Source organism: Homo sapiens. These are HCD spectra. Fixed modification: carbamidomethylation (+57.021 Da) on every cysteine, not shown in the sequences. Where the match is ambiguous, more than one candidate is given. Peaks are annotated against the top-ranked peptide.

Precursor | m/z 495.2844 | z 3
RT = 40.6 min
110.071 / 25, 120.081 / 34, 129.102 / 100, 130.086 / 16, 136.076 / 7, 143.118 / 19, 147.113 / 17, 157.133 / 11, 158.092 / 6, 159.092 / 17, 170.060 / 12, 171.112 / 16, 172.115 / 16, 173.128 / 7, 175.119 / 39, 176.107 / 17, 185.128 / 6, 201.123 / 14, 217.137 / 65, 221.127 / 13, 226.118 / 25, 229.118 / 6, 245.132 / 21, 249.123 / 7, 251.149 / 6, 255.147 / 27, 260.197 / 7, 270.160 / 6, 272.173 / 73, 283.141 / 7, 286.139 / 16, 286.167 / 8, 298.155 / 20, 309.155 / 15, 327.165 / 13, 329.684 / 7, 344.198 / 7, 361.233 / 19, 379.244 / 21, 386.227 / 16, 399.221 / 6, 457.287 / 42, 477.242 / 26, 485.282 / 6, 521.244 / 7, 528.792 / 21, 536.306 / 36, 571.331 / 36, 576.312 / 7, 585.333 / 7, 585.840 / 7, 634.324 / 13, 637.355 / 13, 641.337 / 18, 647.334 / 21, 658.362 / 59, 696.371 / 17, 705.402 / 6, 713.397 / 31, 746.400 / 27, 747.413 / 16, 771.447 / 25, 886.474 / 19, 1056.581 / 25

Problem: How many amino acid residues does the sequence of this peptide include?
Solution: A total of 13 residues.

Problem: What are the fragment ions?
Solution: 175.119 -> y1+ | 272.173 -> y2+ | 457.287 -> y4+ | 571.331 -> y5+ | 286.167 -> y5++ | 658.362 -> y6+ | 329.684 -> y6++ | 771.447 -> y7+ | 386.227 -> y7++ | 886.474 -> y8+ | 1056.581 -> y10+ | 528.792 -> y10++ | 585.333 -> y11++ | 158.092 -> b2++ | 485.282 -> b4+ | 713.397 -> b6+ | 255.147 -> y2-NH3+ | 641.337 -> y6-NH3+ | 298.155 -> b2-NH3+ | 696.371 -> b6-NH3+ | 143.118 -> internal IG-CO | 171.112 -> internal IG | 173.128 -> internal LS-CO | 201.123 -> internal LS | 229.118 -> internal LD | 286.139 -> internal GLD | 399.221 -> internal IGLD | 159.092 -> W immonium | 585.840 -> y11++ isotope

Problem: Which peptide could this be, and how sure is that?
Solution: {"KWIGLDLSNGKPR": 0.99}

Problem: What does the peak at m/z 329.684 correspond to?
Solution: The m/z 329.684 peak is y6++, meaning the last 6 residues (SNGKPR), charge 2+.

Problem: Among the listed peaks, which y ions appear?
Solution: y1, y2, y4, y5, y6, y7, y8, y10 and y11.